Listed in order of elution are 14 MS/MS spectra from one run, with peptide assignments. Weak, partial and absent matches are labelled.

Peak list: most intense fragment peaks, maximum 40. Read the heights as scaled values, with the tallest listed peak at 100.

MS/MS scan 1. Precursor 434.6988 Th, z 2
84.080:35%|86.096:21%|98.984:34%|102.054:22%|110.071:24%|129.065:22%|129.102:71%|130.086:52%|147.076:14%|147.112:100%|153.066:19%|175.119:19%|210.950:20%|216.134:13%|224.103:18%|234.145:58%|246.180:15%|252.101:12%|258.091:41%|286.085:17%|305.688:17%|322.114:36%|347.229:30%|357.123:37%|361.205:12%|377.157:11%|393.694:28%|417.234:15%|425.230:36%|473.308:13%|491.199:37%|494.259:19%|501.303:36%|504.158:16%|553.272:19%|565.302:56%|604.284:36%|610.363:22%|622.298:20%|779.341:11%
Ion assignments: 147.112 = y1 +K, 234.145 = y2 +S, 347.229 = y3 +I, 494.259 = y4 +M[+15.9949], 565.302 = y5 +A, 129.102 = y1-H2O, 130.086 = y1-NH3, 216.134 = y2-H2O, 501.303 = y5-CH4SO, 286.085 = b2-H2O, 357.123 = b3-H2O, 504.158 = b4-H2O, 102.054 = a1, 84.080 = imm K-NH3, 86.096 = imm L/I
Rank 1: EC[+71.0371]AM[+15.9949]ISK 0.90

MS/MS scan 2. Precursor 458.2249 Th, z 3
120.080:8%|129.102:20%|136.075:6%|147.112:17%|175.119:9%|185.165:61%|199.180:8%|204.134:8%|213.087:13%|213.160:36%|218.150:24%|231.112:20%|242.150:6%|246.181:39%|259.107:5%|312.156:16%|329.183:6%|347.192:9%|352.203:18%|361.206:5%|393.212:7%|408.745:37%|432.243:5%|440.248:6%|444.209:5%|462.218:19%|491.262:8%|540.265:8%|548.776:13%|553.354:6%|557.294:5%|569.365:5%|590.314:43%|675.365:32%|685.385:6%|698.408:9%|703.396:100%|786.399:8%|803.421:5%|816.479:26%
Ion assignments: 175.119 = y1 +R, 553.354 = y4 +HIK, 491.262 = y8²⁺, 548.776 = y9²⁺ +D, 540.265 = y9-NH3²⁺, 259.107 = b2-H2O, 120.080 = imm F
Rank 1: EFDNDQAHIKR 0.90
Another precursor seems to contribute: VLIKDEAK (2+), giving 147.112 = y1, 213.160 = b2, 218.150 = y2, 347.192 = y3, 462.218 = y4, 569.365 = b5, 590.314 = y5, 698.408 = b6, 703.396 = y6, 816.479 = y7

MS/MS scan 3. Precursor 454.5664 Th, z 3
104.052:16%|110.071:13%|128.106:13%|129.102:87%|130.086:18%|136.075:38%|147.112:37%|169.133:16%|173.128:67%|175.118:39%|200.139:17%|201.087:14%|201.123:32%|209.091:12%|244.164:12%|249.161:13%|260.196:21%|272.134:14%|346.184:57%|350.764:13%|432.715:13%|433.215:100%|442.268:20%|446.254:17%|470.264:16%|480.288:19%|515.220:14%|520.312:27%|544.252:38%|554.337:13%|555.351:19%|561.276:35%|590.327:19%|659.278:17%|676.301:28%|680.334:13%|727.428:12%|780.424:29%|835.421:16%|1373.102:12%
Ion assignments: 175.118 = y1 +R, 346.184 = y3 +GN, 433.215 = y4 +S, 561.276 = y5 +Q, 676.301 = y6 +D, 442.268 = b4, 555.351 = b5 +L, 272.134 = y2-NH3, 544.252 = y5-NH3, 659.278 = y6-NH3, 104.052 = imm M
Rank 1: LKAELMDQSGNR 0.98

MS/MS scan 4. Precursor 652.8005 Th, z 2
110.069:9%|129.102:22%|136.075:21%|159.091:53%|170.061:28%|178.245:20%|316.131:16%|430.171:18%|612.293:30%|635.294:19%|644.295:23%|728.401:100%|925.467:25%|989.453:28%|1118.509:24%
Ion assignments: 728.401 = y6, 989.453 = y8 +NM[Oxidation], 1118.509 = y9 +E, 316.131 = b2 +WE, 430.171 = b3 +N, 129.102 = y1-H2O, 925.467 = y8-CH4SO, 644.295 = prec-NH3²⁺, 159.091 = imm W
Rank 1: WENM[Oxidation]PNLEQK 0.90

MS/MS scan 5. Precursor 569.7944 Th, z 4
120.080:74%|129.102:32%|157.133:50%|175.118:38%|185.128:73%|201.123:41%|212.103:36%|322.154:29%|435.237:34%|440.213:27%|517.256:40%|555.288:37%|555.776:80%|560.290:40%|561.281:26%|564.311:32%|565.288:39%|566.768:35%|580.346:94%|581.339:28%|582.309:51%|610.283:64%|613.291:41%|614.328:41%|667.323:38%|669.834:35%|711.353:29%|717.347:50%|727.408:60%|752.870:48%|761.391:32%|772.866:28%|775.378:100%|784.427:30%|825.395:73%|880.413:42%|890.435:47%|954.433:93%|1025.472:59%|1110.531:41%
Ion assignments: 175.118 = y1 +R, 560.290 = y4 +TFH, 775.378 = y6 +SQ, 1110.531 = y9 +PTH, 555.776 = y9²⁺, 613.291 = y10²⁺ +D, 669.834 = y11²⁺ +L, 517.256 = y13³⁺ +PN, 580.346 = b6, 727.408 = b7 +F, 565.288 = prec-H2O⁴⁺, 440.213 = internal PNLD, 555.288 = internal PVFPN, 120.080 = imm F
Rank 1: KPGTPVFPNLDPTHSQTFHR 0.90

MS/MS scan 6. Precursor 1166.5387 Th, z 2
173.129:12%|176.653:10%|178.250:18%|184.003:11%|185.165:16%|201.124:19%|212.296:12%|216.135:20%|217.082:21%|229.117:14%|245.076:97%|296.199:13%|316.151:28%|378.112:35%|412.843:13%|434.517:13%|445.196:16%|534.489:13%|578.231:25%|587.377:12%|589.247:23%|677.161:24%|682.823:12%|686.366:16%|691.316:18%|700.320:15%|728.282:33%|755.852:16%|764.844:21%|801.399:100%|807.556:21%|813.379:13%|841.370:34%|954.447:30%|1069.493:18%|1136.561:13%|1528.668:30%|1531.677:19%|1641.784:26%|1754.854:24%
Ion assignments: 378.112 = y3 +DED, 578.231 = y5 +SI, 691.316 = y6 +I, 1531.677 = y14, 686.366 = b6, 801.399 = b7 +D, 700.320 = b13²⁺, 1528.668 = b14 +E, 764.844 = b14²⁺, 1641.784 = b15 +I, 1754.854 = b16 +I, 245.076 = y2-H2O, 185.165 = a2, 173.129 = internal IS-CO, 201.124 = internal IS, 216.135 = internal SK, 217.082 = internal SE, 229.117 = internal ID, 316.151 = internal SID, 445.196 = internal SIDE
Rank 1: LVSKEEDPGNENSEIISIDED 0.90

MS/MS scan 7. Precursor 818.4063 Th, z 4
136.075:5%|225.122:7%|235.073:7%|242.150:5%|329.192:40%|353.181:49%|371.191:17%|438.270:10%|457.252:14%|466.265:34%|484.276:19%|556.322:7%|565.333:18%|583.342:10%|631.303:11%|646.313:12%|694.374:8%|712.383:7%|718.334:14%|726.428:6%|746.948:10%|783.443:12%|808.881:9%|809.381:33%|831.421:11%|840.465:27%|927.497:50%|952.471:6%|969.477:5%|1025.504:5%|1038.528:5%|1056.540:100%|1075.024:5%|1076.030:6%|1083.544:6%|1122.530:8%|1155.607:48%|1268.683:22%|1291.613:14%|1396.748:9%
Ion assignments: 631.303 = y5, 718.334 = y6 +S, 831.421 = y7 +I, 1122.530 = y9 +YQ, 646.313 = b18³⁺, 1025.504 = b19²⁺ +L, 1075.024 = b20²⁺ +V, 136.075 = imm Y
Rank 1: NPAPM[Oxidation]HGHVILGSDHM[Oxidation]PILVYQISPEETR 0.60

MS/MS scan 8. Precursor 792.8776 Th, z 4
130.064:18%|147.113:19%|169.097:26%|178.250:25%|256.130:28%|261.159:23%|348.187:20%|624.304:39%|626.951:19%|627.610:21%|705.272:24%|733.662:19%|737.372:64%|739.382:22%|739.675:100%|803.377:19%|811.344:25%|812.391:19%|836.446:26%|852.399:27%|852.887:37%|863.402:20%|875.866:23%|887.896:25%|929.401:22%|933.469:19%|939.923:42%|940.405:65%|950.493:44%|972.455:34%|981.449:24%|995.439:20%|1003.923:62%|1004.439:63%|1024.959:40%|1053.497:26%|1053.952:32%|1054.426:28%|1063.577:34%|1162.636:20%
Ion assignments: 147.113 = y1 +K, 348.187 = y3 +NS, 624.304 = y5 +FE, 737.372 = y6 +L, 836.446 = y7 +V, 950.493 = y8 +N, 1063.577 = y9 +L, 1162.636 = y10 +V, 811.344 = b14²⁺, 1003.923 = b17²⁺ +QEQ, 933.469 = y8-NH3
Rank 1: SM[Oxidation]QGVYHNHHNSVNQEQVLNVLFENSK 0.90

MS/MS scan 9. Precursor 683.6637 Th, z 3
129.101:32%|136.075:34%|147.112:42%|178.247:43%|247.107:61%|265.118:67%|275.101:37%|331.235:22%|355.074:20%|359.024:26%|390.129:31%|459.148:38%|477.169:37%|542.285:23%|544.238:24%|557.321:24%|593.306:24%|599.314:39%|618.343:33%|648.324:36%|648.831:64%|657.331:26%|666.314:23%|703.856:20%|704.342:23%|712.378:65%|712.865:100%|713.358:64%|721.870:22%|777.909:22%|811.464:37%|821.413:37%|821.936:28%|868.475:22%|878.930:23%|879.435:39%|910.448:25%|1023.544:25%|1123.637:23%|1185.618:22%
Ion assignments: 147.112 = y1 +K, 331.235 = y3 +LA, 618.343 = y6 +ATD, 868.475 = y8 +HL, 1185.618 = y11 +STE, 593.306 = y11²⁺, 657.331 = y12²⁺ +Q, 777.909 = y14²⁺ +LQ, 821.413 = y15²⁺ +S, 878.930 = y16²⁺ +D, 129.101 = y1-H2O, 648.324 = y12-H2O²⁺, 648.831 = y12-NH3²⁺, 712.865 = y13-NH3²⁺, 275.101 = b2-H2O, 390.129 = b3-H2O, 477.169 = b4-H2O, 265.118 = a2, 136.075 = imm Y, 879.435 = y16²⁺ iso1
Rank 1: EYDSLQQSTEHLATDLAK 0.99

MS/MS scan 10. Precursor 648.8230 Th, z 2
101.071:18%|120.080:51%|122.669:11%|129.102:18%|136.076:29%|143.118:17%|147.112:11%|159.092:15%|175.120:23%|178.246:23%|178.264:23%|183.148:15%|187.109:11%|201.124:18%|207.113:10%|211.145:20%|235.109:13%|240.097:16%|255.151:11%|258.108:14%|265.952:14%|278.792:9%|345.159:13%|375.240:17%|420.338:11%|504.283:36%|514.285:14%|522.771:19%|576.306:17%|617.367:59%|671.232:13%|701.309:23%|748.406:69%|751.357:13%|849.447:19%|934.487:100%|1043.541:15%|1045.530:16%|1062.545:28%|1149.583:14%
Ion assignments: 175.120 = y1 +R, 375.240 = y3 +SL, 504.283 = y4 +E, 617.367 = y5 +I, 748.406 = y6 +M, 934.487 = y7 +W, 1062.545 = y8 +Q, 1149.583 = y9 +S, 235.109 = b2 +FS, 1045.530 = y8-NH3, 522.771 = y8-H2O²⁺, 345.159 = b3-H2O, 207.113 = a2, 201.124 = internal SL, 101.071 = imm Q, 120.080 = imm F, 159.092 = imm W
Rank 1: FSQWMIESLR 0.99

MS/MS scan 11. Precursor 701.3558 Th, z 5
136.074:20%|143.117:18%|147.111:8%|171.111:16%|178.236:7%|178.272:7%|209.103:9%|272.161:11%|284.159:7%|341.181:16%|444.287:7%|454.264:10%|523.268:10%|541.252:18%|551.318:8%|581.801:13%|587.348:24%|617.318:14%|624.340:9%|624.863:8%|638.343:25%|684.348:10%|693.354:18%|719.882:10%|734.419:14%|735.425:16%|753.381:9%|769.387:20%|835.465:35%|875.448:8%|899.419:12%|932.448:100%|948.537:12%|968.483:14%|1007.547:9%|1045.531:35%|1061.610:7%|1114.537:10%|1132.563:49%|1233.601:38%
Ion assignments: 587.348 = y5, 734.419 = y6 +F, 835.465 = y7 +T, 948.537 = y8 +I, 875.448 = y15²⁺, 968.483 = y17²⁺ +AD, 1114.537 = y19²⁺ +YE, 209.103 = b2 +HA, 541.252 = b5 +FAN, 581.801 = b11²⁺, 638.343 = b12²⁺ +I, 719.882 = b13²⁺ +Y, 523.268 = b14³⁺ +E, 341.181 = internal PDK, 136.074 = imm Y
Rank 1: HAFANPDKPALIYEADDESDNKIITFGELLR 0.90

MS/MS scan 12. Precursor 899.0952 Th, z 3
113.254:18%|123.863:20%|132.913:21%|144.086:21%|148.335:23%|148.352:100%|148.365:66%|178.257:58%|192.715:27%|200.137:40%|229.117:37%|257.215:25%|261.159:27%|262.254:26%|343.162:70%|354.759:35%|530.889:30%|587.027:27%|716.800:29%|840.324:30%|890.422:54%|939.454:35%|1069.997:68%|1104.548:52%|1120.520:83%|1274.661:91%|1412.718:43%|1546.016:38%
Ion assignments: 890.422 = y8, 1104.548 = y10 +TL, 1274.661 = y12 +GL, 939.454 = y17²⁺, 1069.997 = y19²⁺ +SC[+71.0371], 1120.520 = y20²⁺ +T, 229.117 = b2 +LD, 343.162 = b3 +N
Rank 1: LDNLTSC[+71.0371]FTSMHGLTLAADTEIDR 0.90

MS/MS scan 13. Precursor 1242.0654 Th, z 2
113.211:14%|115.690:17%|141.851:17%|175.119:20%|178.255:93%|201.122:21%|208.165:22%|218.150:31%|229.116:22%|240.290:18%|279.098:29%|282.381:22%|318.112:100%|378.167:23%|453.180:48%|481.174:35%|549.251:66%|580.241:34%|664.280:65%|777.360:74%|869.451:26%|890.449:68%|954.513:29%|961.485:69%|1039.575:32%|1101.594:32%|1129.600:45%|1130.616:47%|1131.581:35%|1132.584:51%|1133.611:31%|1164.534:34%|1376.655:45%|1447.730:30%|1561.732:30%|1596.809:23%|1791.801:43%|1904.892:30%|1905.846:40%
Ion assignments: 218.150 = y2 +AK, 549.251 = y5 +ESD, 664.280 = y6 +D, 777.360 = y7 +L, 890.449 = y8 +L, 961.485 = y9 +A, 1131.581 = y11 +GL, 318.112 = b3 +AMD, 481.174 = b4 +Y, 580.241 = b5 +V, 201.122 = y2-NH3, 453.180 = a4, 378.167 = internal DYV
Rank 1: AMDYVLDDNADEGLALLDESDAK 0.90

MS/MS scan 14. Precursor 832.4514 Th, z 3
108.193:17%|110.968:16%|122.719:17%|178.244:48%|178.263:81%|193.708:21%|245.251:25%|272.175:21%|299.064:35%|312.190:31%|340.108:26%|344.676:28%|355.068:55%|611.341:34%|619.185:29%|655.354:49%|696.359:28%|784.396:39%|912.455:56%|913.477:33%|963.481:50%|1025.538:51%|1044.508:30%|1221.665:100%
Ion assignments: 655.354 = y5, 784.396 = y6 +E, 912.455 = y7 +Q, 1025.538 = y8 +L, 1221.665 = y10 +PV, 312.190 = internal PLT
Rank 1: VLLQM[Oxidation]TNFPLTPVLQEFFSVR 0.90

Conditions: The proteins underwent trypsin digestion. Fragmentation: HCD.